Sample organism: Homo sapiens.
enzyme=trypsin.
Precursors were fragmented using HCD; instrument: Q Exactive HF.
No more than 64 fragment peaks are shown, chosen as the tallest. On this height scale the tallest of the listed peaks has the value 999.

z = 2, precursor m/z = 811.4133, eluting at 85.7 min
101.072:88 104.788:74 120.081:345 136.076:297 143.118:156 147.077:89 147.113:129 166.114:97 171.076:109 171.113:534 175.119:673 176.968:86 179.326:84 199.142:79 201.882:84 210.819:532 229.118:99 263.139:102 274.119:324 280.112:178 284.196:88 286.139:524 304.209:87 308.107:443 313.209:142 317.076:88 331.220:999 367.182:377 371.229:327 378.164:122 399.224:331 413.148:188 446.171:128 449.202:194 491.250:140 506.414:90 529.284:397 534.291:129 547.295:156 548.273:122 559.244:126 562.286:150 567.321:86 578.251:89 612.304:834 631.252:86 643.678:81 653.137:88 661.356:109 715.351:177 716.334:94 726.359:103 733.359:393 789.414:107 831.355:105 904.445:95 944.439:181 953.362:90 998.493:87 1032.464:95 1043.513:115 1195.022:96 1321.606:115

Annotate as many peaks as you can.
{"136.08": "Imm-Y", "143.12": "a2", "171.11": "b2", "175.12": "y1", "229.12": "internal-LD", "263.14": "internal-YV", "284.20": "b3", "313.21": "y2-H2O", "331.22": "y2", "371.23": "a4", "378.16": "internal-DYV", "399.22": "b4", "491.25": "internal-LDYV", "529.28": "y4-H2O", "534.29": "a5", "547.30": "y4", "562.29": "b5", "612.30": "y10 2+", "661.36": "b6", "715.35": "y6-H2O", "716.33": "y6-NH3", "726.36": "y12 2+", "733.36": "y6", "831.36": "y7-NH3", "944.44": "y8-NH3", "1043.51": "y9-NH3", "1321.61": "y11-NH3"}

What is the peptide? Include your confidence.
VALDYVLDADTDRR, probability 99%